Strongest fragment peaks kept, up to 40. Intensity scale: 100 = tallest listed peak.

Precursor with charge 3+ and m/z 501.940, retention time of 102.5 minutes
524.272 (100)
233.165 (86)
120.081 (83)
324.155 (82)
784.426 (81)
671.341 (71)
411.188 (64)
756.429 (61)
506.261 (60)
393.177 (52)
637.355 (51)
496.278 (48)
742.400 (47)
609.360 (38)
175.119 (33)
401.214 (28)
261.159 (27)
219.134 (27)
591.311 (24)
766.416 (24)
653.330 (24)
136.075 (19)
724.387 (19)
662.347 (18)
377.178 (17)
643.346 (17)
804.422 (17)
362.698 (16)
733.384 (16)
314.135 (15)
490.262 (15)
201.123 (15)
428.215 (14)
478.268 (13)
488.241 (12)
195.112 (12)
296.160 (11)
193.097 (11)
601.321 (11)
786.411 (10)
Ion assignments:
- 175.119: y1 +R
- 377.178: y3 +SD
- 490.262: y4 +L
- 591.311: y5 +T
- 296.160: y5^2+
- 662.347: y6 +A
- 733.384: y7 +A
- 804.422: y8 +A
- 601.321: b6
- 786.411: y8-H2O
Putative IDs:
1. ITDSALVAAATLSDR, highly likely
Mods: none
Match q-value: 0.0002
Protein match: Chaperone protein ClpB (clpB, P9WPD1)
Protein's organism: Mycobacterium tuberculosis
Precursor neutral mass: 1502.798 Da
Order not shown by the fragments: I1-L6, S13-D14

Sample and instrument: Taxonomy: Mycobacterium tuberculosis H37Rv. Protein digestion was performed with trypsin. Acquired on Orbitrap Eclipse.